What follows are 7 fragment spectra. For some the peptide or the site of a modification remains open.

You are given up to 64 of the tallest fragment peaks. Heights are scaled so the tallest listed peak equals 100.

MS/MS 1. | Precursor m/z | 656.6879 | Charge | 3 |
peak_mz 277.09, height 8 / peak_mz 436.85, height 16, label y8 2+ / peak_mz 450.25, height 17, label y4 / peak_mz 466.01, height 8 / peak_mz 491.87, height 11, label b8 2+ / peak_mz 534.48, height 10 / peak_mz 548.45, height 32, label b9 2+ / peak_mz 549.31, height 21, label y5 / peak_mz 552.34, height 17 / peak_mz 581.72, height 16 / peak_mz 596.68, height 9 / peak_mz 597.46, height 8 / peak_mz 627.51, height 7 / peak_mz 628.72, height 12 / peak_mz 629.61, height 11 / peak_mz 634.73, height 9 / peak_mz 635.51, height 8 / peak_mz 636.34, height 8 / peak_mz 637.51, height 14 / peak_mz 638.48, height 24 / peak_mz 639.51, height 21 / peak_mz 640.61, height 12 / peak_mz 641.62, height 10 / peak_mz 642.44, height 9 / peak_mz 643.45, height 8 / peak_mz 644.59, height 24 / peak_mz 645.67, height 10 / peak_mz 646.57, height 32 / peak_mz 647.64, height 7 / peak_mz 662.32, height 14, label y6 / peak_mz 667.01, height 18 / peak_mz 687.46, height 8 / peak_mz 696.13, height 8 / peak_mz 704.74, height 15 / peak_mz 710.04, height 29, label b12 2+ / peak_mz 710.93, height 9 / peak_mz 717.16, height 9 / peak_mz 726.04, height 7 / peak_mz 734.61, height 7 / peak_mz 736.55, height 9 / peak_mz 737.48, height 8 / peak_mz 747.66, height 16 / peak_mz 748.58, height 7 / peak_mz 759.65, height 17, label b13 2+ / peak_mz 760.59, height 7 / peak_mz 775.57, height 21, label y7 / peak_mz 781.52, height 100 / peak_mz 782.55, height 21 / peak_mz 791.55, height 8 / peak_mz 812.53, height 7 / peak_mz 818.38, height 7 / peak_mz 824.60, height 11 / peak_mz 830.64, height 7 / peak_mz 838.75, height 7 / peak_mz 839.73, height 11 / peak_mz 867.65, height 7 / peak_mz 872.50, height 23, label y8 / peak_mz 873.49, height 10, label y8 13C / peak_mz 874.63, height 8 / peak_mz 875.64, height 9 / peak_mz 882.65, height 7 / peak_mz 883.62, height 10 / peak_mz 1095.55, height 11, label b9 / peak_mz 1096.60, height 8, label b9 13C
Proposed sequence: LGEFHHFNLPLLVGMSR with an M+1 precursor
Confidence: 75%
Precursor neutral mass: 1967.042 Da (M+1 peak)

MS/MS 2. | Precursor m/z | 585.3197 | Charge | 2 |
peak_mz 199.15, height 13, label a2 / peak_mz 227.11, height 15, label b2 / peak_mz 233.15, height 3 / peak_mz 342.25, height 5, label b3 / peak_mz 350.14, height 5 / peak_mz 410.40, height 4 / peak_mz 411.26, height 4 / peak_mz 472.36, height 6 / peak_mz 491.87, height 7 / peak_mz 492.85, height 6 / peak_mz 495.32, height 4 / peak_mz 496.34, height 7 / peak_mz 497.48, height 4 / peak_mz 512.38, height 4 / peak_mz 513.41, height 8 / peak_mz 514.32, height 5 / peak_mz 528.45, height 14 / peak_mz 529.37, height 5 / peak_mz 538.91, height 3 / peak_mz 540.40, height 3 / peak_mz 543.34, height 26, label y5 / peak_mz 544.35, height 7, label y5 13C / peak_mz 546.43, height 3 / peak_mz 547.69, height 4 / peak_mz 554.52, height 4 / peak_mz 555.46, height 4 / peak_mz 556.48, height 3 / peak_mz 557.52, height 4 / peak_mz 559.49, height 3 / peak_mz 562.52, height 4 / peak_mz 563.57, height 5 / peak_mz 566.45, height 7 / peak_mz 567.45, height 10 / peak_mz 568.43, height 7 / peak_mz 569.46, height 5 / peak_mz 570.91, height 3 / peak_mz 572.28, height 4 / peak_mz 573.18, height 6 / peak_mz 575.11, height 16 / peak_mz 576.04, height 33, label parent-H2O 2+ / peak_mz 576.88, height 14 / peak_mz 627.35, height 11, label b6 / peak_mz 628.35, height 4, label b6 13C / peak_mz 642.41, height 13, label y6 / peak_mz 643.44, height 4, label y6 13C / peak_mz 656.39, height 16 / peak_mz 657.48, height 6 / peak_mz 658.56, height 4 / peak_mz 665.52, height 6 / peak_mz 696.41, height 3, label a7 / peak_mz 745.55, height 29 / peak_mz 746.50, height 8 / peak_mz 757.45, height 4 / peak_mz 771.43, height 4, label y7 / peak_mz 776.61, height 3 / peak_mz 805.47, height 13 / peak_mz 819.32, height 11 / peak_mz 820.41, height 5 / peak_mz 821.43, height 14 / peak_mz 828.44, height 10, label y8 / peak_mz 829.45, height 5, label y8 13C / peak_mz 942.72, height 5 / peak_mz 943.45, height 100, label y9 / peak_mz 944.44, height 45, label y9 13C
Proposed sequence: IIN[Deamidated]GEVPEGLK
Confidence: 98%
PTMs: deamidation on N3; Molecular formula: C52H88N12O18; Matched intensity: 48%; Precursor neutral mass: 1168.625 Da; Order taken from the database: P7-K11

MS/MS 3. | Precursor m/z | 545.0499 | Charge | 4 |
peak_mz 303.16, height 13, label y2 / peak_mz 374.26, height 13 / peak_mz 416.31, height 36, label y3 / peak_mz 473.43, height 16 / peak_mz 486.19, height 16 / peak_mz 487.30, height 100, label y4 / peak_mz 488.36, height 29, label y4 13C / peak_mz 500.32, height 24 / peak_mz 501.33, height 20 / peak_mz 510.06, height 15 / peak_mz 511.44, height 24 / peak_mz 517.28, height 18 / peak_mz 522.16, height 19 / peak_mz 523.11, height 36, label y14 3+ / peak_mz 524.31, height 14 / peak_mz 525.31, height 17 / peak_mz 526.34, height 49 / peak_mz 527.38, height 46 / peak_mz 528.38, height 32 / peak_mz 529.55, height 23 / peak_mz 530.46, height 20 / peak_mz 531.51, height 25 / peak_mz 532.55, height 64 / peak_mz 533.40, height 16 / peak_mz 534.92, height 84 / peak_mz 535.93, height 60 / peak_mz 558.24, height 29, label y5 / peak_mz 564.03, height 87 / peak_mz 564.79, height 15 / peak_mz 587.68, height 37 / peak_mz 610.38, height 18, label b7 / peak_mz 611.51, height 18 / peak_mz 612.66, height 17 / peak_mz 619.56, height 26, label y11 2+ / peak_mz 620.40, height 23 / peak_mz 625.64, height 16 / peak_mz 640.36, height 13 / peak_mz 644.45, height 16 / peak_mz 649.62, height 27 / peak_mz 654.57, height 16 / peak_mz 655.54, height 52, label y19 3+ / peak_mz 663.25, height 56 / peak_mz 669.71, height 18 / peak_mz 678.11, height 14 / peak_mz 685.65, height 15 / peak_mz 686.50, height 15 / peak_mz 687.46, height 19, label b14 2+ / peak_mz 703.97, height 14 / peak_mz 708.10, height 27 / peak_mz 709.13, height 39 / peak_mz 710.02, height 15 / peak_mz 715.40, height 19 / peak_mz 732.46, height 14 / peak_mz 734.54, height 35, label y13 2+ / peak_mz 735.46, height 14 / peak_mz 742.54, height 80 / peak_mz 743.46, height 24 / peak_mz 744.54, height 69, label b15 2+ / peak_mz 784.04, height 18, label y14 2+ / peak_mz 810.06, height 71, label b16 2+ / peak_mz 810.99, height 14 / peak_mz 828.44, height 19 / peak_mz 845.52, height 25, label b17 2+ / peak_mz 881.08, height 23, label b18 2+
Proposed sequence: VLGAIGVVETTHPVNMAALQR with an M+1 precursor
Confidence: 99%
PTMs: none; Molecular formula: C95H162N28O28S; Matched intensity: 32%; Precursor neutral mass: 2176.170 Da (M+1 peak); Order taken from the database: V1-L2, G3-V7, E9-T10, T11-V14, Q20-R21

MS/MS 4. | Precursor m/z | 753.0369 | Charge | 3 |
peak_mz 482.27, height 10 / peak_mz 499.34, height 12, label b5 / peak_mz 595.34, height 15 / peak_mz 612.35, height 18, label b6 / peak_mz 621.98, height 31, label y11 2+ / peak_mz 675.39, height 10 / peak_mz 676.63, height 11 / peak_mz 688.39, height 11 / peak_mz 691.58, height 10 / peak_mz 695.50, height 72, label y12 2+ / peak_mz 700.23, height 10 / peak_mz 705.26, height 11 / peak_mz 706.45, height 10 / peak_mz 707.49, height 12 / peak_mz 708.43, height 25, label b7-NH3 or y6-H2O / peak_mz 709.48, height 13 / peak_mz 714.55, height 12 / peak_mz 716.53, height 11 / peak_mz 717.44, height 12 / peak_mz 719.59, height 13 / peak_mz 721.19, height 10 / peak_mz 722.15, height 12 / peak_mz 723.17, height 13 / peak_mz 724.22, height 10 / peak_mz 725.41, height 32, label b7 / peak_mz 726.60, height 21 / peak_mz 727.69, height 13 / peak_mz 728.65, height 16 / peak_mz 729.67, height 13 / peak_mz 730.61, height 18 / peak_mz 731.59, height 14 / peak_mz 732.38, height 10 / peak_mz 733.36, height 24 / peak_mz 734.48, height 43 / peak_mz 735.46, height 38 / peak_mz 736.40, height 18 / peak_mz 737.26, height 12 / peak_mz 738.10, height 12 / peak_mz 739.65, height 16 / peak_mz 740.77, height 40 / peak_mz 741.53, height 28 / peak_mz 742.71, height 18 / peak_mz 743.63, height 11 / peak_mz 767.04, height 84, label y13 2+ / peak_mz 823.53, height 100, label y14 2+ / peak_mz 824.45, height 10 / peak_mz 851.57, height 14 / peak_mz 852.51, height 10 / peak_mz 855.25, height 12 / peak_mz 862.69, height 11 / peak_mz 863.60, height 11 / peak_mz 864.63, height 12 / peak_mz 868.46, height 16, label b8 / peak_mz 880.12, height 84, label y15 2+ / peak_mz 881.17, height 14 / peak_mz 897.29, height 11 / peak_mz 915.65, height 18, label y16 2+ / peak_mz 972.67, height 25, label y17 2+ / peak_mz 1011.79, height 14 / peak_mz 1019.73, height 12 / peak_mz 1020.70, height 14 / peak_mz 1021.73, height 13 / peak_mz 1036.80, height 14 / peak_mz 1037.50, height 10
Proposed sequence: ALENALLE[Methyl]FPGC[Carbamidomethyl]AMVISHDR
Confidence: 40%
Precursor neutral mass: 2256.089 Da

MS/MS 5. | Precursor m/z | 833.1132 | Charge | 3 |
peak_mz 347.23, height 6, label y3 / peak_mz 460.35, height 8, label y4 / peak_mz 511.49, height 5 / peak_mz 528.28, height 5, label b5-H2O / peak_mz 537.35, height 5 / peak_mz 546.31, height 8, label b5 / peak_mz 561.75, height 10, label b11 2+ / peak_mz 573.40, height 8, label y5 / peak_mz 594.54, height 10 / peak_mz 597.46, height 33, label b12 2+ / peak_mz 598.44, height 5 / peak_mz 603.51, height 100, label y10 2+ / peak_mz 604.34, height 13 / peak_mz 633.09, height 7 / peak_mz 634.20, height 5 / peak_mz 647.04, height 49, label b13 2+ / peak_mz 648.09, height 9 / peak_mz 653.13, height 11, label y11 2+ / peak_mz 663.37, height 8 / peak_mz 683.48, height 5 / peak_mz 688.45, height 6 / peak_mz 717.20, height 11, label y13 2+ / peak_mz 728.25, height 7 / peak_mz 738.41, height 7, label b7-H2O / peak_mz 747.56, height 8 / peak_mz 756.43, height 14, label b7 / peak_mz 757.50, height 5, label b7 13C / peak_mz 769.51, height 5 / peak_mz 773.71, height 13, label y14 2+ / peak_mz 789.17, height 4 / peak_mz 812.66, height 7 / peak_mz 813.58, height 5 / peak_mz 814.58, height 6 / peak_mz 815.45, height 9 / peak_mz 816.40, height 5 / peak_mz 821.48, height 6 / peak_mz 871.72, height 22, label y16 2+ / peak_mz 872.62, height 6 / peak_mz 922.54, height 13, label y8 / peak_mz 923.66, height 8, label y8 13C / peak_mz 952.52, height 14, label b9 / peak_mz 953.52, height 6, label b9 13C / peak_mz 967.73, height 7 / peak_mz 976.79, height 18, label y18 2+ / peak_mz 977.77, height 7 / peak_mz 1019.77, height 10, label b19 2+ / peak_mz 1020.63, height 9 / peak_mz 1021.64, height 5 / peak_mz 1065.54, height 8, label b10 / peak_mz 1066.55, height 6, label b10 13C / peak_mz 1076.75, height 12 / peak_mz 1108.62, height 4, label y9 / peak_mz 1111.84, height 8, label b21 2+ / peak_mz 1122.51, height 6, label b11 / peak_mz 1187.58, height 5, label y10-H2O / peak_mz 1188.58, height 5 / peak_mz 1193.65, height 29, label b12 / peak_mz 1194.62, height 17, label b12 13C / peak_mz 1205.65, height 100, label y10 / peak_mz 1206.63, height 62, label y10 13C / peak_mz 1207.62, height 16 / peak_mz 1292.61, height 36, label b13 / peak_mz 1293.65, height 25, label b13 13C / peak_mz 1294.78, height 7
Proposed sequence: LQ[Deamidated]ESSPLPVLGAVPWSFDLIATR
Confidence: 85%
PTMs: deamidation on Q2; Molecular formula: C116H181N27O34; Matched intensity: 76%; Precursor neutral mass: 2496.318 Da; Order taken from the database: L1-S5, P6-L7, P8-V9, S16-D18, T22-R23

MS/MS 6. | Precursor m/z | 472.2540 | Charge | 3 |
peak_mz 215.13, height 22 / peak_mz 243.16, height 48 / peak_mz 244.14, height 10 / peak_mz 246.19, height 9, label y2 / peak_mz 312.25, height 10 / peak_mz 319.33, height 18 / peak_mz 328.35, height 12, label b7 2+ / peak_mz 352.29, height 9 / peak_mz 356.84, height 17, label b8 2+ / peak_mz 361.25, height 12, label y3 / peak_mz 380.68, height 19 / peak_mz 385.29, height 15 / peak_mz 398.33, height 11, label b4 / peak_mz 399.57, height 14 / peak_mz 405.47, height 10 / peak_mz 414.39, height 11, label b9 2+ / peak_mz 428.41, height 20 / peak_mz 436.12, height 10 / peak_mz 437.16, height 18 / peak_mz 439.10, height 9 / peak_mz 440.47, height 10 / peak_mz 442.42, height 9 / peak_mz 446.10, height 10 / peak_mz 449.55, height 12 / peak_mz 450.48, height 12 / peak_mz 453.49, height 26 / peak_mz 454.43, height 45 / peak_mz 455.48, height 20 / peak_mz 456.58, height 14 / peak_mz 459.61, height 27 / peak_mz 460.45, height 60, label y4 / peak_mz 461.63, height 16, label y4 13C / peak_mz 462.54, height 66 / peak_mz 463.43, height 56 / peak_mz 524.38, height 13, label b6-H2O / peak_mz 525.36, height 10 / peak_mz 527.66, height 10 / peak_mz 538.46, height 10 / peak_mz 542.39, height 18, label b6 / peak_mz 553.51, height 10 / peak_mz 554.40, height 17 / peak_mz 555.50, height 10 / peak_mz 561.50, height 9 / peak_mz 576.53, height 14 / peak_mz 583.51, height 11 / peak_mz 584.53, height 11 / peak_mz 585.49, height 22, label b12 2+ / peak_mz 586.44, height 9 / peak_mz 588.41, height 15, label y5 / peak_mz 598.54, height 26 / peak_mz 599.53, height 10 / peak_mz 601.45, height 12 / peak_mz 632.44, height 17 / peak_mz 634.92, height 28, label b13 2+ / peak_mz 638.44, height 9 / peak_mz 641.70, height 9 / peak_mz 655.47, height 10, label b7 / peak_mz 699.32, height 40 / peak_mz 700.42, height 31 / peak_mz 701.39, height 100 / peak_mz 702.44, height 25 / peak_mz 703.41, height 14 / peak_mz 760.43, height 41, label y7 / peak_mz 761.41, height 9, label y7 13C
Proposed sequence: VANLGSLGDQVN[Deamidated]VK
Confidence: 95%
PTMs: deamidation on N12; Molecular formula: C60H103N17O22; Matched intensity: 24%; Precursor neutral mass: 1413.740 Da; Order taken from the database: V1-L4, G5-S6

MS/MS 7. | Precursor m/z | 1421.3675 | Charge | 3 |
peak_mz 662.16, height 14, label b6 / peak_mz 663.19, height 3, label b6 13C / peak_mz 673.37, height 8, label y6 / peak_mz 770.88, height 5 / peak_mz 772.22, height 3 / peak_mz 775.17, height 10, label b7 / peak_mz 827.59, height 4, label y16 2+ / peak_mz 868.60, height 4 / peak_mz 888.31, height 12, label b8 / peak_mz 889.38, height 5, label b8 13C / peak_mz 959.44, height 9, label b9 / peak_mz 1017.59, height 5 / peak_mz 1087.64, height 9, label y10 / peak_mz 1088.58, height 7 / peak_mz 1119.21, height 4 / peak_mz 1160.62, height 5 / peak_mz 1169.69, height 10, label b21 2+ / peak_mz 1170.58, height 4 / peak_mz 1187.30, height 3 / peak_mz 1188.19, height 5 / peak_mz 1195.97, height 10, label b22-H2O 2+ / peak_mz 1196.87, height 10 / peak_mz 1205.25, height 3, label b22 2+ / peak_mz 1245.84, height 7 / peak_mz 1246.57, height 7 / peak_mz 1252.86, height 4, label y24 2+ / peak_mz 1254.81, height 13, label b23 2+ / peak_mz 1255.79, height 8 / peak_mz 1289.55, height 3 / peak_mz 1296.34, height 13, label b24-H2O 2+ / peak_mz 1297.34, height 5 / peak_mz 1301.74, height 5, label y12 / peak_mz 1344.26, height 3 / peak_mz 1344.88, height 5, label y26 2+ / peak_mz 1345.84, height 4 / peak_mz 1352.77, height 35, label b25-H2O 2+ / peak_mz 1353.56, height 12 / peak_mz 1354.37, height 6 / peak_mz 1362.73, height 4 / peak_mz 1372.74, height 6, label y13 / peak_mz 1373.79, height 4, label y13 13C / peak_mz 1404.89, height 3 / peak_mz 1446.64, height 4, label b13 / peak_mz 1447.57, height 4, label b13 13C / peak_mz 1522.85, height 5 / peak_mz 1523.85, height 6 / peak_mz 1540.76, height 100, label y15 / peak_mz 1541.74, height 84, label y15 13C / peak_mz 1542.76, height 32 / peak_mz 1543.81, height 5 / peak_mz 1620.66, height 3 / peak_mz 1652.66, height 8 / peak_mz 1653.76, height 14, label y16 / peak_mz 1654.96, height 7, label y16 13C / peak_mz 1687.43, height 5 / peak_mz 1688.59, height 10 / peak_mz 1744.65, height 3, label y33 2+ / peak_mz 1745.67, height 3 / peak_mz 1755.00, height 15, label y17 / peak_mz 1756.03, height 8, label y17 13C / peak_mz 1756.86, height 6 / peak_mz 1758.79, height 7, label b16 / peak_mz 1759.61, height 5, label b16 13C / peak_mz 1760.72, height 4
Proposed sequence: C[Carbamidomethyl]GDAQ[Ammonia-loss]M[Oxidation]LLAEEQTQLAHLNNTAVTIPAATLSDLVAQQAQK
Confidence: 65%
Precursor neutral mass: 4261.081 Da

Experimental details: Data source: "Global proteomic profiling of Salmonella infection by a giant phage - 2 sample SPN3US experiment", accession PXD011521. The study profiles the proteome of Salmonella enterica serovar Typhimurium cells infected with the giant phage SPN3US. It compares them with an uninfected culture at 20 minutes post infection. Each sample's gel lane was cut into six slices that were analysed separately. enzyme=trypsin. The measurements were made on LTQ Orbitrap Velos. Fragments were measured at unit resolution, so match them within 0.5 m/z.